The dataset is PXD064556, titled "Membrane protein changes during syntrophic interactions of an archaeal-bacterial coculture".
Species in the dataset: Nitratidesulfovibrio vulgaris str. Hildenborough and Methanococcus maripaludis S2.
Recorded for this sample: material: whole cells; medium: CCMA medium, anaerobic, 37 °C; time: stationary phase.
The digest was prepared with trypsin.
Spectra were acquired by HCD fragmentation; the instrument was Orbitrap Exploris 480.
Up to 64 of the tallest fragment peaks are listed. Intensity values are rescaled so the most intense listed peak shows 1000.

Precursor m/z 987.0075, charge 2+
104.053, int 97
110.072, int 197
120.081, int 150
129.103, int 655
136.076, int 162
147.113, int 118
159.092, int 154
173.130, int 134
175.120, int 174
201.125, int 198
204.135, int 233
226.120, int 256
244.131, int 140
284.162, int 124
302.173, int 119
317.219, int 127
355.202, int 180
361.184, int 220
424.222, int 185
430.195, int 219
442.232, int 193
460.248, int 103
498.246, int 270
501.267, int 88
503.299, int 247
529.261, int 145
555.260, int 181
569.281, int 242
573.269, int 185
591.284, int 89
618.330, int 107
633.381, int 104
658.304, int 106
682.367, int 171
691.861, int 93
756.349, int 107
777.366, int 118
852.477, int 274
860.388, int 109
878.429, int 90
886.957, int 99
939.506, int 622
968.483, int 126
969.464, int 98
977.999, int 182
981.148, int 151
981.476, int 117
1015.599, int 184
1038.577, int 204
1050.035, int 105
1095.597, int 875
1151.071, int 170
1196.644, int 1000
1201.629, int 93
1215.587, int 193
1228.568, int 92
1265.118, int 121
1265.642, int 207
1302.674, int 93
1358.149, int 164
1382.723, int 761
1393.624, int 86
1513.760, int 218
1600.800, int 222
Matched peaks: 175.12: y1 | 361.18: y3 | 498.25: y4 | 569.28: y5 | 682.37: y6 | 852.48: y8 | 939.51: y9 | 1038.58: y10 | 1095.60: y11 | 1196.64: y12 | 1382.72: y13 | 691.86: y13++ | 1513.76: y14 | 1600.80: y15 | 201.13: b2 | 302.17: b3 | 460.25: b5 | 591.28: b6 | 777.37: b7 | 878.43: y17-NH3++ | 284.16: b3-H2O | 355.20: b4-H2O | 442.23: b5-H2O | 573.27: b6-H2O | 173.13: a2 | 978.00: prec-H2O++ | 226.12: GVS-H2O internal | 244.13: GVS internal | 104.05: imm(M) | 110.07: imm(H) | 159.09: imm(W)
First choice: SLTASMWTGVSGLLAHGER
Probability correct: 0.99
Not ruled out: none
Modifications: none | Molecular formula: C85H137N25O27S | Precursor mass error: +8.5 ppm | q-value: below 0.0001 | Residues whose order the peaks leave open: S1-L2, G12-L13, G17-E18